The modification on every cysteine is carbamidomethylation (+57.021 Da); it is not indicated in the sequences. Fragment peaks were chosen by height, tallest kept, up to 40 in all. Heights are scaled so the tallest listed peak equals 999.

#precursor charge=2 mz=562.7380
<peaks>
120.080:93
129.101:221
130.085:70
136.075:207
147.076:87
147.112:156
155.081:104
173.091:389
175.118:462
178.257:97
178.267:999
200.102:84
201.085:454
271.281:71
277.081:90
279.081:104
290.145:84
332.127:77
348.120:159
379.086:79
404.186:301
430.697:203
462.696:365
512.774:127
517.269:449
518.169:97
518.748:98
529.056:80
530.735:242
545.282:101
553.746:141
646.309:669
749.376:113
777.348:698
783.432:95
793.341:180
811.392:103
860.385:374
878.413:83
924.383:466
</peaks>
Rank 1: AEM(ox)MELNDR (confidence 90%); alternatively AEMM(ox)ELNDR (confidence 10%)
Same sequence; the site is what is uncertain.
Modified residues: oxidation on M3
Chemical formula: C43H73N13O18S2
Error: -2.1 ppm
Bonds covered: 7 of 8
Source protein: Glial fibrillary acidic protein (GFAP, A0A2I3NFW1)
Residues: 71-79
Precursor neutral mass: 1123.461 Da
Stretches of unproven order: A1-E2
Peak identities (best match):
<peaks>
120.080:93 [none]
129.101:221 [none]
130.085:70 [none]
136.075:207 [none]
147.076:87 [none]
147.112:156 [none]
155.081:104 [none]
173.091:389 [a2]
175.118:462 [y1]
178.257:97 [none]
178.267:999 [none]
200.102:84 [none]
201.085:454 [b2]
271.281:71 [none]
277.081:90 [EM(ox) internal]
279.081:104 [M(ox)M internal]
290.145:84 [y2]
332.127:77 [none]
348.120:159 [b3]
379.086:79 [none]
404.186:301 [y3]
430.697:203 [y7-CH4SO++]
462.696:365 [y7++]
512.774:127 [none]
517.269:449 [y4]
518.169:97 [none]
518.748:98 [none]
529.056:80 [none]
530.735:242 [precursor-CH4SO++]
545.282:101 [none]
553.746:141 [none]
646.309:669 [y5]
749.376:113 [none]
777.348:698 [y6]
783.432:95 [none]
793.341:180 [none]
811.392:103 [none]
860.385:374 [y7-CH4SO]
878.413:83 [none]
924.383:466 [y7]
</peaks>

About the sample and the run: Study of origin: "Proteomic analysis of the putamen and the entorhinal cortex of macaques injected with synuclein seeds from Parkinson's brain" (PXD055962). Sample conditions: organism: Papio (baboon). Peptides were generated by digestion with trypsin. Precursors were fragmented using HCD; instrument: Orbitrap Fusion Lumos.